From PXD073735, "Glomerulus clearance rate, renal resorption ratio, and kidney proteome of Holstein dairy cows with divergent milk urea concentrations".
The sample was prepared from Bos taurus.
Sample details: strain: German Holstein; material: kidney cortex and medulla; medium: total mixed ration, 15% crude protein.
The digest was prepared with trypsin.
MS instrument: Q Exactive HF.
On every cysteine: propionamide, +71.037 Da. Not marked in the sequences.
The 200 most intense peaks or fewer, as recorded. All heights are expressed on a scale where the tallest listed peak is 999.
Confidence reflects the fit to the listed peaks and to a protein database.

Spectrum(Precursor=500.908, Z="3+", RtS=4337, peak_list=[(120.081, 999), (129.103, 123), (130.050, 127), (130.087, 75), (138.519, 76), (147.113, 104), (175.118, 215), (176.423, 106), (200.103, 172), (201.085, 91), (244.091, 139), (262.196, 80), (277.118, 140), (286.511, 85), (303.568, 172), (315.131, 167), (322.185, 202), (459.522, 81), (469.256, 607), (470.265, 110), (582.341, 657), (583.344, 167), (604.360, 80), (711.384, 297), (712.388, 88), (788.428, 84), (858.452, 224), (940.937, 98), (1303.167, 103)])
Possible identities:
- AQDQAEFELFFR (99%)
PTMs: none | Elemental formula: C69H97N17O21 | Monoisotopic mass: 1499.7045 Da | Explained intensity: 72% | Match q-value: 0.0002 | Order not shown by the fragments: A1-Q2, Q4-E6
Fragment matches: Imm-F at 120.081 | y1 at 175.118 | b2 at 200.103 | int. QD at 244.091 | int. EF at 277.118 | b3 at 315.131 | y2 at 322.185 | y3 at 469.256 | y4 at 582.341 | y4 isotope at 583.344 | y5 at 711.384 | y5 isotope at 712.388 | y6 at 858.452